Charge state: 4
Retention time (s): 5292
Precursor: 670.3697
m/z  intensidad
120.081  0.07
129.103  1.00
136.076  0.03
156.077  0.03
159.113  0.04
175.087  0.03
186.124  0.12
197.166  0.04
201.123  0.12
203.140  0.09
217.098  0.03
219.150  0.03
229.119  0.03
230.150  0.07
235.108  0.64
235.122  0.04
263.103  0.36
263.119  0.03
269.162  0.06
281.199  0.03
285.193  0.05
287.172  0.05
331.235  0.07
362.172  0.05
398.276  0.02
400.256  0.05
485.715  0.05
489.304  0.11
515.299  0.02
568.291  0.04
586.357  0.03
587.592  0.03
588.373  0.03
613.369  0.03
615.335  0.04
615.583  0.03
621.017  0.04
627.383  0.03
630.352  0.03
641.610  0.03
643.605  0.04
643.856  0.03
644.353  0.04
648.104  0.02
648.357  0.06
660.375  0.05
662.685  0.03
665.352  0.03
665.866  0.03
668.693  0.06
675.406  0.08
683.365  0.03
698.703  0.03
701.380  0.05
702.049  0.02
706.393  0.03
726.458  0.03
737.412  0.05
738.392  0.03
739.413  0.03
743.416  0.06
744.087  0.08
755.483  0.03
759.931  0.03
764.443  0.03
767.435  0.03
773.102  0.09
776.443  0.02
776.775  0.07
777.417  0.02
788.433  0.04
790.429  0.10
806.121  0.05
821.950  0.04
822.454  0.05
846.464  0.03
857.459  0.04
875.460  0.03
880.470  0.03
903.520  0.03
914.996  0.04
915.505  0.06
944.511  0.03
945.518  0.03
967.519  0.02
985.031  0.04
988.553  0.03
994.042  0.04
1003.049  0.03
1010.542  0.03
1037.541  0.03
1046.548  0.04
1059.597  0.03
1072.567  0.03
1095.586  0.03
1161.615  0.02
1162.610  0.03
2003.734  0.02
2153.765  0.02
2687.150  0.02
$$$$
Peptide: DFVGKISQLKSWKSGNLDSVGTKLA - 0.99
Formula: C120H196N32O37 | Theoretical neutral mass: 2677.4439 Da | Backbone bonds with an ion: 15 of 24 | From protein: LOW QUALITY PROTEIN: baculoviral IAP repeat-containing protein 6-like (LOC113492500, A0A7E5VBV7) | Observed mass: 2677.450 Da | Order not shown by the fragments: G4-I6, S7-Q8, K10-S11, W12-K13, S14-N16, G21-T22, L24-A25
Fragment matches: 235.11 a2, 263.10 b2, 489.30 y5, 790.43 y8, 773.10 y22^3+, 203.14 y2, 675.41 y7, 120.08 imm F, 331.24 y3, 269.16 internal GTK-H2O, 668.69 b18^3+, 400.26 internal GTKL, 660.38 b6, 362.17 b3, 822.45 b15-H2O^2+, 285.19 internal VGK, 806.12 y23^3+, 287.17 internal GTK, 857.46 b8-H2O, 630.35 b17^3+, 875.46 b8, 588.37 y6, 1037.54 b19-NH3^2+, 1162.61 y12 iso1, 665.87 parent-H2O^4+, 903.52 y9, 988.55 b9, 738.39 y14^2+, 641.61 y24^4+, 1095.59 b20^2+, 1161.62 y12, 398.28 internal VGKI, 515.30 internal LKSW

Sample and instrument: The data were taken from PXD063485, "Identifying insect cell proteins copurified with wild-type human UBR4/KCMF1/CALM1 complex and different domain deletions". Material from Trichoplusia ni was analysed. Conditions of this sample: strain: High Five cells; material: purified recombinant human UBR4/KCMF1/CALM1 complex with copurified insect proteins; extract: HisTrap affinity and size-exclusion purification. Digestion protease: Asp-N. MS instrument: Orbitrap Exploris 480 | fragmentation: HCD.